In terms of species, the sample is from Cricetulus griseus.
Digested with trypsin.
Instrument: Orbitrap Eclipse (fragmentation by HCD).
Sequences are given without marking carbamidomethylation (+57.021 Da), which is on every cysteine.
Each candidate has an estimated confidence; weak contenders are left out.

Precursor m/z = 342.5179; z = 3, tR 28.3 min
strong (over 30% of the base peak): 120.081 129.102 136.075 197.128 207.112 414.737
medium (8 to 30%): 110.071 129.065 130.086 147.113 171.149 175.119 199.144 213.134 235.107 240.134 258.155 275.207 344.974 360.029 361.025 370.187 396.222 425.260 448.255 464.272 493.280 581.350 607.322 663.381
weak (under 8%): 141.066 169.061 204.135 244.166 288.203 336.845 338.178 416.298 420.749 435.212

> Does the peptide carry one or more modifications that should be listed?
No, none.

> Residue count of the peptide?
10 residues in total.

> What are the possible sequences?
1) AYGASKPFGK | almost certain, 99%

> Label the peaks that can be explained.
120.081: imm F
129.102: y1-H2O
130.086: y1-NH3
136.075: imm Y
147.113: y1
204.135: y2
207.112: a2
235.107: b2
336.845: prec-NH3+++
338.178: b7++
396.222: y8++
448.255: y4
663.381: y6

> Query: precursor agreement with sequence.
That is an error of -2.2 ppm, since the calculated m/z is 342.5187.

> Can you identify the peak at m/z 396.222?
The annotation at m/z 396.222 is y8++, which stands for the last 8 residues (GASKPFGK), charge 2+.

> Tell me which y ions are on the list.
y1, y2, y4, y6 and y8.

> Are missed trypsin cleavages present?
Zero missed sites.